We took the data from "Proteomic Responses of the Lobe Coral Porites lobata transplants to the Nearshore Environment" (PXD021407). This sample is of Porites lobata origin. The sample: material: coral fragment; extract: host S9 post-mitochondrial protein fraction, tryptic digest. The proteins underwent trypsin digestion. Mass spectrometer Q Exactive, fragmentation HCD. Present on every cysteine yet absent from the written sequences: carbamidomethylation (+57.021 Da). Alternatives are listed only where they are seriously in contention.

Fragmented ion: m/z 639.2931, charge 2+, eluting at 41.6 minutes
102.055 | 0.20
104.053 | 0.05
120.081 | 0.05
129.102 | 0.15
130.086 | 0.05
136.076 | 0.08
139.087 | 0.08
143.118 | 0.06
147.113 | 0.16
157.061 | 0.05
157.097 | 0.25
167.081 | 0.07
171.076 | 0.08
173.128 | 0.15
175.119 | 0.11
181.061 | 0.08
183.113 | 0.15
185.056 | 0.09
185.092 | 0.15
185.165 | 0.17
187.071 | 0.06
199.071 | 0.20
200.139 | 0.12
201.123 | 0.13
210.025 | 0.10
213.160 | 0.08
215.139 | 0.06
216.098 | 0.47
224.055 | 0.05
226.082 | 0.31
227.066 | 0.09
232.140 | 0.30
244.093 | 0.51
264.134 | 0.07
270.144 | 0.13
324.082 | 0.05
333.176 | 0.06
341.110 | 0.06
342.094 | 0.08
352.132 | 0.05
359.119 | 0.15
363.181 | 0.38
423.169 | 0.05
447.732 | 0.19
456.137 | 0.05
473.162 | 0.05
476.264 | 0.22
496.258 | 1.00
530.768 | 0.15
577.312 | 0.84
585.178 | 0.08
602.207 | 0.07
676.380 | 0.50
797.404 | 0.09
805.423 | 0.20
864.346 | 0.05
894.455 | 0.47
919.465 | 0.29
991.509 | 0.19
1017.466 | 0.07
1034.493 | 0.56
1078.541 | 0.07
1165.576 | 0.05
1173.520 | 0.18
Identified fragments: 175.119 is y1+ +R; 232.140 is y2+ +G; 363.181 is y3+ +M; 476.264 is y4+ +I; 577.312 is y5+ +T; 676.380 is y6+ +V; 805.423 is y7+ +E; 919.465 is y8+ +N; 1034.493 is y9+ +D; 244.093 is b2+ +NE; 359.119 is b3+ +D; 473.162 is b4+ +N; 602.207 is b5+ +E; 1017.466 is y9-NH3+; 226.082 is b2-H2O+; 227.066 is b2-NH3+; 341.110 is b3-H2O+; 342.094 is b3-NH3+; 456.137 is b4-NH3+; 585.178 is b5-NH3+; 216.098 is a2+; 215.139 is internal TI; 102.055 is Imm-E; 104.053 is Imm-M
Match: NEDNEVTIMGR
Confidence: 0.99
Could also be: nothing close
Modified residues: none
Molecular formula: C50H84N16O21S
Monoisotopic mass: 1276.5718 Da
Error: -0.1 ppm
Share of listed intensity explained: 51%
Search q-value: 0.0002
Taxon: Porites lobata
Residues whose order the peaks leave open: N1-E2
Looks chimeric with: LSSPPSYTIGEK/2 at m/z 639.83, with 147.113 is y1+; 201.123 is b2+; 333.176 is y3+; 797.404 is y7+; 894.455 is y8+; 991.509 is y9+; 1078.541 is y10+; 1165.576 is y11+